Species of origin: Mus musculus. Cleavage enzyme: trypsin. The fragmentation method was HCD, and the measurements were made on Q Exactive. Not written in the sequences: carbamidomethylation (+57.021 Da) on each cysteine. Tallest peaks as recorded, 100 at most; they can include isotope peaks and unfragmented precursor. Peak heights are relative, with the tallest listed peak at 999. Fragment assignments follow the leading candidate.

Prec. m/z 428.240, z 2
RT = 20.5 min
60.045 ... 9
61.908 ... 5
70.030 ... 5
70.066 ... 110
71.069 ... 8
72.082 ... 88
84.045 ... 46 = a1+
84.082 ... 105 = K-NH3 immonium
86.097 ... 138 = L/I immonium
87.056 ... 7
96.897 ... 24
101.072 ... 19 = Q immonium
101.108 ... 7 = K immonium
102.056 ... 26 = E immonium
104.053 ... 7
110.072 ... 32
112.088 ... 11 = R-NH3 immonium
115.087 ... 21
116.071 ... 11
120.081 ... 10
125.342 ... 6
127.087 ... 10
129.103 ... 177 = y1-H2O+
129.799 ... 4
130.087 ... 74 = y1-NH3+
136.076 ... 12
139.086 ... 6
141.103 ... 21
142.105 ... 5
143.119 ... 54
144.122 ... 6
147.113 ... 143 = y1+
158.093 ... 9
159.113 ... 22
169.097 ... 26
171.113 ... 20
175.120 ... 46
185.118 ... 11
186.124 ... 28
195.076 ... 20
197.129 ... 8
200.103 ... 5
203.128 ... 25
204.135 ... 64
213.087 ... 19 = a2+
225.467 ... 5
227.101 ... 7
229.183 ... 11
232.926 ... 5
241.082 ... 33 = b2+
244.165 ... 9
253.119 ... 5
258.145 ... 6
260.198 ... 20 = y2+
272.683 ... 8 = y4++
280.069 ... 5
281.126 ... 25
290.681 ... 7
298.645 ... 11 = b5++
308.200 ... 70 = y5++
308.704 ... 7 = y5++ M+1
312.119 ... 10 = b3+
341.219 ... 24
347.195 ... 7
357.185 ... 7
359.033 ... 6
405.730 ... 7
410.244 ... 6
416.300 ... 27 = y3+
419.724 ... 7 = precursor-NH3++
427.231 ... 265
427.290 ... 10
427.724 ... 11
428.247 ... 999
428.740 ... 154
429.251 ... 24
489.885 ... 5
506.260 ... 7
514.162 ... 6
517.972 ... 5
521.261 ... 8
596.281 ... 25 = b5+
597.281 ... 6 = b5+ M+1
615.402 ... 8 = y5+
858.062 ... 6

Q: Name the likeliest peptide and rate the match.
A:
  (pyro)-QEAQRLK 95%

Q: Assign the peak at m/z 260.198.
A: m/z 260.198 is assigned as y2+, that is, the last 2 residues (LK), charge 1+.

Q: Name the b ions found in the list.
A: b2, b3 and b5.

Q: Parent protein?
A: Stromal interaction molecule 1 (Stim1, P70302), residues 295 to 301 (other genes whose proteins hold it: 1).

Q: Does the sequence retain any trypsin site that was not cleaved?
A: The number of missed sites is 1: after R5.